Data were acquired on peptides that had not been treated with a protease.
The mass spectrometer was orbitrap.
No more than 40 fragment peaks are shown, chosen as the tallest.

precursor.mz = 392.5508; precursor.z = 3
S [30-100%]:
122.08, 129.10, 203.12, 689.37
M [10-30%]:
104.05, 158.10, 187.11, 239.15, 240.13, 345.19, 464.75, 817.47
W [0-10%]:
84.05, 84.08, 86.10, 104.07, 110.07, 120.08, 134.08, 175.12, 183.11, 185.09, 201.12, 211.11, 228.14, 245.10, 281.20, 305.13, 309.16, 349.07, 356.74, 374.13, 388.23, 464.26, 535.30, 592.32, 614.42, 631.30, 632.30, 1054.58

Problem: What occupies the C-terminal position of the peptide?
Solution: It is arginine (R).

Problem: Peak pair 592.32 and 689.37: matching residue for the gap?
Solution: The difference is 97.05, which corresponds to proline (P), residue mass 97.05.

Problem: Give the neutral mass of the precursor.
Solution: 1174.631 Da, i.e. (m/z − 1.00728) × 3.

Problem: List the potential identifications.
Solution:
1) MVQKPGFGVGR [confident, 99%]

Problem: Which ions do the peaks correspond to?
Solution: 175.12 y1 +R, 388.23 y4 +GVG, 535.30 y5 +F, 592.32 y6 +G, 689.37 y7 +P, 345.19 y7^2, 817.47 y8 +K, 464.75 y9-NH3^2, 203.12 a2, 228.14 int(VQ), 84.05 Q-NH3 immonium, 84.08 K-NH3 immonium, 104.05 M immonium, 120.08 F immonium

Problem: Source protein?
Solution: Ras GTPase-activating protein-binding protein 1 (G3BP1, Q13283), residues 450 to 460.